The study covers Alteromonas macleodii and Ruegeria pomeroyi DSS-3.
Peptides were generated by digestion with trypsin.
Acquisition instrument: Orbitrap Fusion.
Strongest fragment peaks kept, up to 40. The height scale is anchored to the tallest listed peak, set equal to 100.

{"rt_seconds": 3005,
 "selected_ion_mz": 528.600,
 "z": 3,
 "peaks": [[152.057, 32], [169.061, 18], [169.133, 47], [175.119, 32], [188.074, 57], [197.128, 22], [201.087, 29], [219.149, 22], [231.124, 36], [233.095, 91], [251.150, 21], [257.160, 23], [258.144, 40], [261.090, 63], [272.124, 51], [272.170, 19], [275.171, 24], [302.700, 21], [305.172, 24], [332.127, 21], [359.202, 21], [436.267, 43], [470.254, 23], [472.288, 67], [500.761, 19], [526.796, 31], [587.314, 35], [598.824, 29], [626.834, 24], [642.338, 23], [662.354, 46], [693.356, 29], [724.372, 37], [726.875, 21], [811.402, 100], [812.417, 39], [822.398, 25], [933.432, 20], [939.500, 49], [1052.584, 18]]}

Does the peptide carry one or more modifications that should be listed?
No, there is none to report.

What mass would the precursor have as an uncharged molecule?
By the relation M = (m/z − 1.00728) × 3, M is 1582.778 Da.

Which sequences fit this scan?
MEAAELKSHDLSPR
Conf.: 99%

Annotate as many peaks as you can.
175.119: y1
201.087: int EA
233.095: a2
261.090: b2
272.124: int EAA
272.170: y2
332.127: b3
359.202: y3
470.254: y8²⁺
472.288: y4
526.796: y9²⁺
587.314: y5
626.834: y11²⁺
662.354: y12²⁺
724.372: y6
726.875: y13²⁺
811.402: y7
939.500: y8
1052.584: y9

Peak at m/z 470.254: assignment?
The ion y8²⁺ gives the peak at m/z 470.254; it corresponds to the last 8 residues (KSHDLSPR), charge 2+.

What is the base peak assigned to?
m/z 811.402 is labelled y7, which refers to the last 7 residues (SHDLSPR), charge 1+.

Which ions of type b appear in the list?
b2 and b3.